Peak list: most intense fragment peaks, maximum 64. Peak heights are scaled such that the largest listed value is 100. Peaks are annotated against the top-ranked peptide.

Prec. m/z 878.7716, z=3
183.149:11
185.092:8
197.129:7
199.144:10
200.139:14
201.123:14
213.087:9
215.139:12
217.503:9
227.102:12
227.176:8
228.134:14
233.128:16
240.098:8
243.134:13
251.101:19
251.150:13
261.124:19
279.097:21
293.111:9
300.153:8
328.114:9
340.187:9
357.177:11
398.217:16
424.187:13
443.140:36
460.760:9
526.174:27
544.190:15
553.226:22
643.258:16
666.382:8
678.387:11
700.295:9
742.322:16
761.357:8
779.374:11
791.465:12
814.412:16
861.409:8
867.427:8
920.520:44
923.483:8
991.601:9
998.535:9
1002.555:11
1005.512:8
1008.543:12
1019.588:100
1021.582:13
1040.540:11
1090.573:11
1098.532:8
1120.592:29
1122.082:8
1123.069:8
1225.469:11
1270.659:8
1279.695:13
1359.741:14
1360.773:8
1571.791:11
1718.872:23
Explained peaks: 678.387 b(7), 791.465 b(8) +L, 920.520 b(9) +E, 460.760 b(9)²⁺, 1019.588 b(10) +V, 1279.695 b(12) +PY, 1571.791 b(14) +YE, 1718.872 b(15) +F, 1002.555 b(10)-NH3, 328.114 PDD internal, 357.177 NLE internal, 443.140 PDDD internal, 553.226 PYYE internal, 666.382 PLNLEV internal, 700.295 PYYEF internal
Candidates:
#1 KGPAPLNLEVPYYEFPDDDTVVVG (0.90)
Modified residues: none
Matched intensity: 36%
Bond coverage: 7 of 23
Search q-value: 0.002
Protein match: Cytochrome b-c1 complex subunit Rieske, mitochondrial (uqcrfs1, A7MCR1)
Measured neutral mass: 2633.293 Da
Residues whose order the peaks leave open: K1-N7, P11-Y12, Y13-E14, P16-G24

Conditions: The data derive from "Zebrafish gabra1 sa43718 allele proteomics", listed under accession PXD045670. Origin (species): Danio rerio. Proteomics of whole brain homogenates from zebrafish larvae carrying the gabra1 sa43718 nonsense allele compared with wildtype siblings. Pools of nine brains per genotype with two biological replicates were analysed to find proteins with abnormal expression after loss of gabra1 function. Conditions of this sample: material: whole brain homogenate. The digestion used trypsin. Instrument used: Q Exactive.